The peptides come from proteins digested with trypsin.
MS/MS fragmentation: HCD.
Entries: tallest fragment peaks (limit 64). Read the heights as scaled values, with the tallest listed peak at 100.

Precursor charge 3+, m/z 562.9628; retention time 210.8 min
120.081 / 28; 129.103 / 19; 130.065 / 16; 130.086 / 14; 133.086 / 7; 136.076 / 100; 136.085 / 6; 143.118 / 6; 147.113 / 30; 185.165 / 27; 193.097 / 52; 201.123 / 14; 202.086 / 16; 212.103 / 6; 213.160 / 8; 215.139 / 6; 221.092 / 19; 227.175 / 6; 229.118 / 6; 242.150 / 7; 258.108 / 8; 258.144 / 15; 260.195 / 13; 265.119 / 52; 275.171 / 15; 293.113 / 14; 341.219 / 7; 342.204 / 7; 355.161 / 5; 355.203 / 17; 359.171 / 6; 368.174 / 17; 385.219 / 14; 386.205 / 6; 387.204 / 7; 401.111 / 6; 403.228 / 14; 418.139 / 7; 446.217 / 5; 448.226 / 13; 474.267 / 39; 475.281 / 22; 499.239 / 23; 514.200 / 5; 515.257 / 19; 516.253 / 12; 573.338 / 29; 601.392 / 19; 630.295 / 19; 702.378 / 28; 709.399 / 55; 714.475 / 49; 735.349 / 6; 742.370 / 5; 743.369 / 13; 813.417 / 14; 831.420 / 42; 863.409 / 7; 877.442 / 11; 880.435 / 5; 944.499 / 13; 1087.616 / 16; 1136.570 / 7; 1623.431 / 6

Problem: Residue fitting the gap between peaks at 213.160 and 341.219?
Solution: For a gap of 128.059, the match is glutamine (Q), with residue mass 128.059.

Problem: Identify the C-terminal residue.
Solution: K, lysine.

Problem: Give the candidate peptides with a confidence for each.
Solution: LVQEC(cam)LLEEVAQQK
Probability correct: 0.99
Runners-up: none found

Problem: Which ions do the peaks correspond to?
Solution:
m/z 831.420: y7
m/z 474.267: y4
m/z 147.113: y1
m/z 573.338: y5
m/z 702.378: y6
m/z 185.165: a2
m/z 630.295: b5
m/z 129.103: y1-H2O
m/z 258.144: y2-NH3
m/z 275.171: y2
m/z 813.417: y7-H2O
m/z 403.228: y3
m/z 130.086: y1-NH3
m/z 385.219: y3-H2O
m/z 944.499: y8
m/z 743.369: b6
m/z 213.160: b2
m/z 341.219: b3
m/z 387.204: internal C(cam)LL
m/z 418.139: internal QEC(cam)
m/z 386.205: y3-NH3

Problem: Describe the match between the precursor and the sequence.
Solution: The expected m/z is 562.9626, making the error +0.4 ppm.

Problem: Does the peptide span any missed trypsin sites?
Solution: No.

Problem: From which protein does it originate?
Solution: RIPOR family member 3 (RIPOR3, Q96MK2), residues 644 to 657.

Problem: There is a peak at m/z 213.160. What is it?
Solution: The ion at m/z 213.160 is b2, corresponding to the first 2 residues (LV), charge 1+.